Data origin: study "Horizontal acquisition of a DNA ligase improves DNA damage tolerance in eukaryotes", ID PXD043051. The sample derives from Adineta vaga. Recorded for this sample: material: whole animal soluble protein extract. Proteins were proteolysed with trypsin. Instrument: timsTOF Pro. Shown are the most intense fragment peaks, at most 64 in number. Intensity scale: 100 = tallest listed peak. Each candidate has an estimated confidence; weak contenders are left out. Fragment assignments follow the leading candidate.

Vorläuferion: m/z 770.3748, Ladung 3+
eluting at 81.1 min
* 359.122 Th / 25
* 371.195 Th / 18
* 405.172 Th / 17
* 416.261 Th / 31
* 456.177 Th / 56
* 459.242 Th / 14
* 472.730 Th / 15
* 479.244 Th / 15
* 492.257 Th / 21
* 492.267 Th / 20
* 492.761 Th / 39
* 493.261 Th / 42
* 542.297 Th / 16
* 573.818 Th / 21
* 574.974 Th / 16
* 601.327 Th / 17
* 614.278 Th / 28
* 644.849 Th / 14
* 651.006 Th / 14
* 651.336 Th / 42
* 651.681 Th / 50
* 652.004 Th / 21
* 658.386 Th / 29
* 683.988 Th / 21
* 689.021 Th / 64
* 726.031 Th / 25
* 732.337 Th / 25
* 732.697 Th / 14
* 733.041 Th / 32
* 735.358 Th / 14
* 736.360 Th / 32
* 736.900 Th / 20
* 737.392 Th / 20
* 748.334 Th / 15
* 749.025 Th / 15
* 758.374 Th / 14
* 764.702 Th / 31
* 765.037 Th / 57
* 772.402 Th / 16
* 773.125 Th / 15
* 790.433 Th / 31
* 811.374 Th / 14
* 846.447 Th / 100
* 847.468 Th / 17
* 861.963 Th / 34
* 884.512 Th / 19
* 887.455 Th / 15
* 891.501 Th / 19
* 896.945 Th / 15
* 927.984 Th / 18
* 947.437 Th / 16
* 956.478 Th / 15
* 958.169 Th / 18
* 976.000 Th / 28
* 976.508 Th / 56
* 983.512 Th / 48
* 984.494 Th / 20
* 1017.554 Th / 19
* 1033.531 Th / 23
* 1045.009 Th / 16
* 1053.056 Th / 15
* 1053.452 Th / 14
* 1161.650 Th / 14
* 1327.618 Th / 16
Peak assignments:
416.261 y3
658.386 y5
846.447 y7
983.512 y8
492.257 y8(2+)
736.900 y12(2+)
861.963 y14(2+)
976.000 y16(2+)
651.006 y16(3+)
689.021 y17(3+)
359.122 b3
456.177 b4
614.278 b10(2+)
732.337 b12(2+)
947.437 b16(2+)
772.402 y6-17
764.702 p-17(3+)
371.195 internal-LEQ
479.244 internal-PMHI
765.037 p-17(3+) isotope
976.508 y16(2+) isotope
First choice: DENPMHIYLNVHGMLEQLR (0.99)
Molecular formula: C100H157N29O30S2
Error: -2.9 ppm
Bonds covered: 10 of 18
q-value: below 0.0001
Observed mass: 2308.103 Da